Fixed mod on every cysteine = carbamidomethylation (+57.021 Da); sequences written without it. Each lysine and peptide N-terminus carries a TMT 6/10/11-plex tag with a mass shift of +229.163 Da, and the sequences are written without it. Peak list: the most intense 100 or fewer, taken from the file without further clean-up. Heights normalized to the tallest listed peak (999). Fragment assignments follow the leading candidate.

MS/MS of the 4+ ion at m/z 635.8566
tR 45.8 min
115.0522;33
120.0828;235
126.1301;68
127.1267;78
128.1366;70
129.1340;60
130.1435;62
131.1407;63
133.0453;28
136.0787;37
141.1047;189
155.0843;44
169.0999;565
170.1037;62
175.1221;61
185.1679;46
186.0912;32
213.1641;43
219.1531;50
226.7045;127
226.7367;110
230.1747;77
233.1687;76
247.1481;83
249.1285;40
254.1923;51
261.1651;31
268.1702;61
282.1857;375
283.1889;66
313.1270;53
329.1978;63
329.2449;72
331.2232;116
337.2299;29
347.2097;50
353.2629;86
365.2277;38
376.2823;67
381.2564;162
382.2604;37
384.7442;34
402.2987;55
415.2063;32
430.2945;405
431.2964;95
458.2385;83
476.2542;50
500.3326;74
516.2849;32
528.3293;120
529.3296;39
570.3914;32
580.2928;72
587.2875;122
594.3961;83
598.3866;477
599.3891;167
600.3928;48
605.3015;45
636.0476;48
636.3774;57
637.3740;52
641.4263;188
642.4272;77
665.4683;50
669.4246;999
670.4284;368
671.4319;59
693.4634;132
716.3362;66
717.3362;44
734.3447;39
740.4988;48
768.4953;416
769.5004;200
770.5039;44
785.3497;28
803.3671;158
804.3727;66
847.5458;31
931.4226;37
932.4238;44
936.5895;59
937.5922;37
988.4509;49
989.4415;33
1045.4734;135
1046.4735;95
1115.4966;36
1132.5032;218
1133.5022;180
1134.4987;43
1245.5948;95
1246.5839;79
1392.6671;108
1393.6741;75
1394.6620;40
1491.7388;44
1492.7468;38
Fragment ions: nothing assigned
Candidate peptides: none found

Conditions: The sample was prepared from Arabidopsis thaliana. Recorded for this sample: material: whole seedlings. Proteins were subjected to digestion with trypsin. How were the spectra acquired? On Q Exactive, using HCD.